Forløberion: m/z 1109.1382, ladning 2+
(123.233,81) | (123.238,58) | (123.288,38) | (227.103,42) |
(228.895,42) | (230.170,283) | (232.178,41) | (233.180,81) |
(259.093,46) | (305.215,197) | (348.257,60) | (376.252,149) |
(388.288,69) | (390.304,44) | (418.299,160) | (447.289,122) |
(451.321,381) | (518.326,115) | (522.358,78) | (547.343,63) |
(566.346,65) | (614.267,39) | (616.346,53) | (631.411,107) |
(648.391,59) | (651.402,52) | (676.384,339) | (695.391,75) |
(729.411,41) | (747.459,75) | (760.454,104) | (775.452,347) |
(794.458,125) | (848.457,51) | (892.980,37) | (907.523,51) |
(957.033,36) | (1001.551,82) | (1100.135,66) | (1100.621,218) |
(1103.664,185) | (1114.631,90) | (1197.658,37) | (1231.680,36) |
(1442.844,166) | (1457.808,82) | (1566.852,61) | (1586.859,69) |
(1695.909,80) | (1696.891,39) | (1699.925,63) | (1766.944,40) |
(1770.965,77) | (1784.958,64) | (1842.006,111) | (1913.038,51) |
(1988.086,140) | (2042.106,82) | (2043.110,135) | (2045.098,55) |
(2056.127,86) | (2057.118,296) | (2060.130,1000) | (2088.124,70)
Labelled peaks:
| m/z | ion |
|---|---|
| 451.321 | y1 +K(tmtpro) |
| 522.358 | y2 +A |
| 651.402 | y3 +E |
| 1197.658 | y7 |
| 1457.808 | y9 +FL |
| 729.411 | y9++ |
| 1586.859 | y10 +E |
| 1699.925 | y11 +L |
| 1770.965 | y12 +A |
| 1842.006 | y13 +A |
| 376.252 | b1 +(tmtpro)-A |
| 447.289 | b2 +A |
| 518.326 | b3 +A |
| 631.411 | b4 +L |
| 760.454 | b5 +E |
| 907.523 | b6 +F |
| 1566.852 | b11 |
| 1695.909 | b12 +E |
| 848.457 | b12++ |
| 1766.944 | b13 +A |
| 348.257 | a1 |
| 1100.135 | prec-H2O++ |
| 1100.621 | prec-NH3++ |
| 305.215 | intact tag |
Candidate: (tmtpro)-AAALEFLNRFEEAK(tmtpro) - 0.90
Modified residues: a TMTpro tag on the N-terminus and a TMTpro tag on K14; Formula: C89[13C]14H163N21[15N]4O28; Calculated monoisotopic mass: 2216.2450 Da; Error: +7.6 ppm; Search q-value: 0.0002; Precursor neutral mass: 2216.262 Da; Residues the ladder does not order: N8-E11

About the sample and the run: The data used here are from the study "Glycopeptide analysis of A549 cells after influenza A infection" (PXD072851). Protein digestion was performed with trypsin. The fragmentation method was HCD.